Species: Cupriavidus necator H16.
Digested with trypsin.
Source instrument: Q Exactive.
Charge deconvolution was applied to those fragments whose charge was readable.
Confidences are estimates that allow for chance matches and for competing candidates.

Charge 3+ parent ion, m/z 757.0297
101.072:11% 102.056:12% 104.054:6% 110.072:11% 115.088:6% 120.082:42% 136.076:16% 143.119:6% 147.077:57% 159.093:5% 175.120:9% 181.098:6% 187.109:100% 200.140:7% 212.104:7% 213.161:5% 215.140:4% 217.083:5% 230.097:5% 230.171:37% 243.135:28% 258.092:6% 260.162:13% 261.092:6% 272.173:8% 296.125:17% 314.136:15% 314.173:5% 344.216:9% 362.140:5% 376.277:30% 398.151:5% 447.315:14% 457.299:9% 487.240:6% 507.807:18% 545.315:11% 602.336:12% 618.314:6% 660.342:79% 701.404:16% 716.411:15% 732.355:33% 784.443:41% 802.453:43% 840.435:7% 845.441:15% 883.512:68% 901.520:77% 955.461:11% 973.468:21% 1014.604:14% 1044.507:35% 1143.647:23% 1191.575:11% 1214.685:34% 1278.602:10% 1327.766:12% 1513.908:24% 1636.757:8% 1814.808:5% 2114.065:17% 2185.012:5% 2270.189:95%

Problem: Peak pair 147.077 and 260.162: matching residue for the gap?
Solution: The difference is 113.085, which corresponds to leucine or isoleucine (L/I), residue mass 113.084.

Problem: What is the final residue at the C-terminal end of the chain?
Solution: Glutamine, written Q.

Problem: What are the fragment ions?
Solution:
y1: 147.077
y2: 260.162
b3: 545.315
b4: 660.342
b7: 973.468
b8: 1044.507
b9: 1191.575
b10: 1278.602
b13: 1636.757
y2-NH3: 243.135
b6-H2O: 840.435
b7-H2O: 955.461
internal DPT-H2O: 296.125
internal DPT: 314.136
internal TME: 362.140
imm. Q: 101.072
imm. E: 102.056
imm. M: 104.054
imm. F: 120.082
whole tag: 230.171

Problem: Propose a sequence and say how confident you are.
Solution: [TMT6plex]-ESVDPTDAFSEQTMELLQ (0.99)

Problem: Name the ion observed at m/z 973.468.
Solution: The peak at m/z 973.468 is b7: the first 7 residues (ESVDPTD), charge 1+.

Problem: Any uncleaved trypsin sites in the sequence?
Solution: Zero.

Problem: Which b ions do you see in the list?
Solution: b3, b4, b7, b8, b9, b10 and b13.